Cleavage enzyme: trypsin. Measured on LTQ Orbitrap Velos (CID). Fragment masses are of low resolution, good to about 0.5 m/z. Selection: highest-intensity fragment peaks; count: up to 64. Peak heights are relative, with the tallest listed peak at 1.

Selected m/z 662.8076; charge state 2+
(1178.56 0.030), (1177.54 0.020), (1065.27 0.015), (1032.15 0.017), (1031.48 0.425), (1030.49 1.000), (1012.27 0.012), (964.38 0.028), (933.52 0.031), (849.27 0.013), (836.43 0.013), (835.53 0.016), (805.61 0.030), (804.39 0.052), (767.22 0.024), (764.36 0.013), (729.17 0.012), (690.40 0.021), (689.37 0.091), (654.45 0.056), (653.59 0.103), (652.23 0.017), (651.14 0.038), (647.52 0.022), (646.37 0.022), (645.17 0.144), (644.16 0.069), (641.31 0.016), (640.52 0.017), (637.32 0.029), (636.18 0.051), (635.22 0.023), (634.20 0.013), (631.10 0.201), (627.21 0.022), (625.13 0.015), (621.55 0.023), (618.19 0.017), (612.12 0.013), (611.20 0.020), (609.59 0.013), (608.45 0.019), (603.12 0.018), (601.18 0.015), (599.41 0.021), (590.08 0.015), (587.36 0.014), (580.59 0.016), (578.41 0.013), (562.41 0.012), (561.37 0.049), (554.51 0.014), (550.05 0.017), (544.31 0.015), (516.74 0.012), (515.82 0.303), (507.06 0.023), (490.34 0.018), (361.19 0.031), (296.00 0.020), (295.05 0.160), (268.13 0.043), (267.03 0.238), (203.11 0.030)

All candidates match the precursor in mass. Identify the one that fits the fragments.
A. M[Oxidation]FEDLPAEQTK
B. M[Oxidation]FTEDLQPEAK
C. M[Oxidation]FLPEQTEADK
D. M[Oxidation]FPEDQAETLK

The peptide is M[Oxidation]FPEDQAETLK (D).

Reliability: 99%
Marked peaks:
mz,ion
361.19,y3
561.37,y5
689.37,y6
804.39,y7
933.52,y8
1030.49,y9
515.82,y9^2
295.05,b2
636.18,b5
964.38,b8
1178.56,b10
267.03,a2
653.59,prec-H2O^2
562.41,y5 13C
690.40,y6 13C
1031.48,y9 13C